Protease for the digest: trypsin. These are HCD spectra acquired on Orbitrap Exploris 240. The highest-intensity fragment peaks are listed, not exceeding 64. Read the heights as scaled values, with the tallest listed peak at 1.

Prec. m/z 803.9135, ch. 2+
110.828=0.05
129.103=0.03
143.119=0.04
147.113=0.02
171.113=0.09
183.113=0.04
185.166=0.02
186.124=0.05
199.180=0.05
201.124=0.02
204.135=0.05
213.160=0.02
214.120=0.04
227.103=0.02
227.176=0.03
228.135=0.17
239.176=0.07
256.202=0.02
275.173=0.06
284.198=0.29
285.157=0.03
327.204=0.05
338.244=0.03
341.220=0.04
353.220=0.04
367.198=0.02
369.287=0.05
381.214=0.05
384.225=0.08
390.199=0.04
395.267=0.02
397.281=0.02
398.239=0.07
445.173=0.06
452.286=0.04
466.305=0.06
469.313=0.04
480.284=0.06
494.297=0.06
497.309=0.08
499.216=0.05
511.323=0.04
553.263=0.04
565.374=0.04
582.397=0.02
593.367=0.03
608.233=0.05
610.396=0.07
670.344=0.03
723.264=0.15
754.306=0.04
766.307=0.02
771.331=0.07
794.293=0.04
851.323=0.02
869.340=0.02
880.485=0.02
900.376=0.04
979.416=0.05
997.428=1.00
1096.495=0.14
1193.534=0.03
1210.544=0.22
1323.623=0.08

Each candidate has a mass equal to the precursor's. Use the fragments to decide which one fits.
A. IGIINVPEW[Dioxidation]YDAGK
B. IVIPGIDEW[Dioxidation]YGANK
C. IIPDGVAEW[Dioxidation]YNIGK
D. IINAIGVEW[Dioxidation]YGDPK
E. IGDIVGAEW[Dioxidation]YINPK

Candidate A: IGIINVPEW[Dioxidation]YDAGK. b and y ions that find a matching peak: 17 for A, 2 for B, 3 for C, 3 for D and 2 for E.

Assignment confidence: 0.90
Fragment annotation: y8 997.428, b3 284.198, y10 1210.544, int IN 228.135, int PEW[Dioxidation]YD 723.264, y9 1096.495, b2 171.113, y11 1323.623, int GIIN 398.239, y6 771.331, b6 610.396, b5-17 494.297, int PEW[Dioxidation] 445.173, y3 275.173, int INV 327.204, a4 369.287, y8^2 499.216, int PEW[Dioxidation]Y 608.233, int II-28 199.180, y2 204.135, y8-18 979.416, y2-18 186.124, y4 390.199, int NV 214.120, y5 553.263, y6-17 754.306, int IIN 341.220, y7 900.376, b5 511.323, a2 143.119, y1-18 129.103, b6-17 593.367, int II 227.176, y1 147.113, b4 397.281, a3 256.202, int PE 227.103, a6 582.397